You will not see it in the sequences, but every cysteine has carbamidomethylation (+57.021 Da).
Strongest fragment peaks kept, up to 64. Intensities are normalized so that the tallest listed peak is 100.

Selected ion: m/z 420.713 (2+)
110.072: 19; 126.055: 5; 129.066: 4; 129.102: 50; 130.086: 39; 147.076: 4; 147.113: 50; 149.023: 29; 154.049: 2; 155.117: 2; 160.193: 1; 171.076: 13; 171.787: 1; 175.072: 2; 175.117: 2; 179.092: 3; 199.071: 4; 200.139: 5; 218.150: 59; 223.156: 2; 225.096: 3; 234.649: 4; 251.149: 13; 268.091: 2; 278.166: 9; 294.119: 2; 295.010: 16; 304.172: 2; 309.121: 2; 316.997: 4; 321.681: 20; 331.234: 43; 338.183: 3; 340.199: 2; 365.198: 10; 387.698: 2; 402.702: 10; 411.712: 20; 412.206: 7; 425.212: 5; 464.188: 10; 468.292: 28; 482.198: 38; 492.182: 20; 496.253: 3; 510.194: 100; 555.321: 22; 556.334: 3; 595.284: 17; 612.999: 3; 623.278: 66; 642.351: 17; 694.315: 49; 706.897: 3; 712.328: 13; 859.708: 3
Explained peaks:
imm H	110.072
y1-H2O	129.102
y1-NH3	130.086
int. SS-CO	147.076
y1	147.113
a2	171.076
int. SS	175.072
b2	199.071
y2-H2O	200.139
y2	218.150
int. HL-CO	223.156
int. SH	225.096
y4^2	234.649
int. HL	251.149
b3-H2O	268.091
y5^2	278.166
y6^2	321.681
y3	331.234
int. SHL	338.183
y7^2	365.198
parent-H2O^2	411.712
int. SSHL	425.212
y4	468.292
a5	482.198
b5-H2O	492.182
b5	510.194
y5	555.321
a6	595.284
b6	623.278
y6	642.351
b7	694.315
Best hit: (-17.03)-QSSSHLAK
Confidence: very high, 99%
Lower-ranked matches: nothing close
PTMs: cyclisation to pyroglutamate on the N-terminus
Chemical formula: C35H57N11O13
Calculated monoisotopic mass: 839.4137 Da
Source protein: Sorting nexin-11 (SNX11, Q9Y5W9)
Protein positions: 167-174
Protein's organism: Homo sapiens
Observed mass: 839.411 Da
Residues the ladder does not order: none

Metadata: Sample from Homo sapiens. The protease used was trypsin. These are HCD spectra.